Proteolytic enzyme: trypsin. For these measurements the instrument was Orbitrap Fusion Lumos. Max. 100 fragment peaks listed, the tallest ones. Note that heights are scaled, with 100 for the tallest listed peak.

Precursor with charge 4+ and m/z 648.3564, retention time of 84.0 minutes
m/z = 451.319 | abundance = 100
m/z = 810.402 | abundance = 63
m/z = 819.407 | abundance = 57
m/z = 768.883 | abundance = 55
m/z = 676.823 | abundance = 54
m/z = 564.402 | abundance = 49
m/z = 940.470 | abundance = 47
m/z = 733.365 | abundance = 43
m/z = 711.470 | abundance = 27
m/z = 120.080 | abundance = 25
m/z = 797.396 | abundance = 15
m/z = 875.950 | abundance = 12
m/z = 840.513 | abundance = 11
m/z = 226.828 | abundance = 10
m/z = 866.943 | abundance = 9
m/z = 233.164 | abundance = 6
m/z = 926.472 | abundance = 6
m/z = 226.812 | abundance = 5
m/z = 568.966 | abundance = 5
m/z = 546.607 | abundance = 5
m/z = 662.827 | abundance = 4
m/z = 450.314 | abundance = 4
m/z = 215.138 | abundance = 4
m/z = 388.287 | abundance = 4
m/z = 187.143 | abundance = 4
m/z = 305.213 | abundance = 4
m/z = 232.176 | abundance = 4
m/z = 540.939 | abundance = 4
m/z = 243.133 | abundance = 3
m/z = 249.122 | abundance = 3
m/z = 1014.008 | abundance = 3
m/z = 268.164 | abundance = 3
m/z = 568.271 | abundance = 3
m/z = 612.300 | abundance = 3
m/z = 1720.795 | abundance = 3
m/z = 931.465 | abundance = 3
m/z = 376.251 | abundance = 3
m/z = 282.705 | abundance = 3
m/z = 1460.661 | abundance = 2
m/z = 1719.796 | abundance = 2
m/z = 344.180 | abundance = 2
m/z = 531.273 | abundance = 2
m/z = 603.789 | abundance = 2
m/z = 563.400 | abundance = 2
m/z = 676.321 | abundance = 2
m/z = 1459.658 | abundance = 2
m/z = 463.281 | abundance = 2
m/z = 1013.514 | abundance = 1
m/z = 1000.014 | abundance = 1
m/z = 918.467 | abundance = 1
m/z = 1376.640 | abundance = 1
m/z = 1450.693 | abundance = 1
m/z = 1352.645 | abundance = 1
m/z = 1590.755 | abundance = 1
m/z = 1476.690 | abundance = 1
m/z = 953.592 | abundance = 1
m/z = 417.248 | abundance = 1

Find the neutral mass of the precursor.
Neutral mass: 2589.396 Da; formula: (m/z − 1.00728) × 4.

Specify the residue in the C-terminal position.
Lysine, symbol K.

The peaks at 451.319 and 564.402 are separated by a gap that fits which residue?
Gap: 113.083 | Match: leucine or isoleucine (L/I) | Residue mass: 113.084

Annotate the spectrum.
ion	m/z
y(1) +K[+304.2071]	451.319
y(2) +L	564.402
y(2)^2+	282.705
y(3) +F	711.470
y(4) +E	840.513
y(5) +L	953.592
b(1) +[+304.2071]-A	376.251
b(2) +S	463.281
b(9)^2+	612.300
b(10) +E	1352.645
b(10)^2+	676.823
b(11)^2+ +L	733.365
b(12)^2+ +A	768.883
b(13)^2+ +T	819.407
b(14)^2+ +L	875.950
b(15)^2+ +E	940.470
b(16)^2+ +F	1014.008
b(8)-NH3^2+	568.271
b(9)-NH3^2+	603.789
b(13)-H2O^2+	810.402
b(14)-H2O^2+	866.943
b(15)-H2O^2+	931.465
internal TL-CO	187.143
internal TL	215.138
internal EL	243.133
internal TLE	344.180
Imm-F	120.080
tag ion	305.213

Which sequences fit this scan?
  [+304.2071]-ASTMGDREAELATLEFLK[+304.2071] 99%

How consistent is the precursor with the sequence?
The mass error is -0.2 ppm, as the calculated m/z is 648.3565.

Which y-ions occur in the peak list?
y1, y2, y3, y4 and y5.

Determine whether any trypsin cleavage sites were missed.
Missed cleavage count: 1; located after R7.